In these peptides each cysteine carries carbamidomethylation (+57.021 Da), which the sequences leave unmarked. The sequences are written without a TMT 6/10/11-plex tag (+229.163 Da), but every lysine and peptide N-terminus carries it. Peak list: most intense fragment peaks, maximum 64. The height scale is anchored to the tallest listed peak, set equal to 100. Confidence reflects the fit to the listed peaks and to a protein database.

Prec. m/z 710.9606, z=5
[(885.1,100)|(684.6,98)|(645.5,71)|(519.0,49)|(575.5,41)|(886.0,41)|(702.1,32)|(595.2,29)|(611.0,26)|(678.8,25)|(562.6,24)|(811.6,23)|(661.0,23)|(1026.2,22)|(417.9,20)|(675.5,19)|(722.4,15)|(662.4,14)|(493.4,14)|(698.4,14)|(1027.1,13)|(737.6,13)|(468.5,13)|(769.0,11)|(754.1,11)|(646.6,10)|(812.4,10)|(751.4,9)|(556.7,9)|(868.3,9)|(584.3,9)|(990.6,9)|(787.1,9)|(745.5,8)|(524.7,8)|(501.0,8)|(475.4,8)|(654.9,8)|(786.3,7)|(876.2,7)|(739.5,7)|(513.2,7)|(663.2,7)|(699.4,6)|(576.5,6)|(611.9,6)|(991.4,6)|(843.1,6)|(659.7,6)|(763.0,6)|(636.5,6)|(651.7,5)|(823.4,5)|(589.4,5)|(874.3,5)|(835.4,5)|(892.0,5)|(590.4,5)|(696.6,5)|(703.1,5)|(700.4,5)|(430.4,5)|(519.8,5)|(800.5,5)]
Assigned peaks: {"y2": 513.2, "y3": 584.3, "y5^2+": 417.9, "y6^2+": 475.4, "y7^2+": 519.0, "y8^2+": 575.5, "y9^2+": 611.0, "y14^2+": 892.0, "y14^3+": 595.2, "b6": 800.5, "b14^2+": 811.6, "b15^2+": 885.1, "b17^2+": 990.6, "b18^2+": 1026.2, "y10-98^2+": 645.5, "y11-98^2+": 702.1, "y12-98^2+": 737.6, "y14-98^2+": 843.1, "b13^2+ or y18^3+": 754.1}
Candidate sequences:
1) VADALTNAVAHVDDM(+15.99)PNALS(+79.97)ALSDLHAHK: 0.80
2) VADALTNAVAHVDDM(+15.99)PNALSALS(+79.97)DLHAHK: 0.15
Taxon: Homo sapiens

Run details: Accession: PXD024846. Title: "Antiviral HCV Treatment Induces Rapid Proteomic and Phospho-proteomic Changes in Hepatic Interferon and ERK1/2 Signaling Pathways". Derived from Homo sapiens. Experimental condition: material: liver biopsy; clinical group: chronic hepatitis C virus infection; treatment: before and after direct-acting antiviral therapy mixed in TMT plex. What were the spectra measured on? Orbitrap Fusion. The fragment scans are low resolution (about ±0.5 m/z).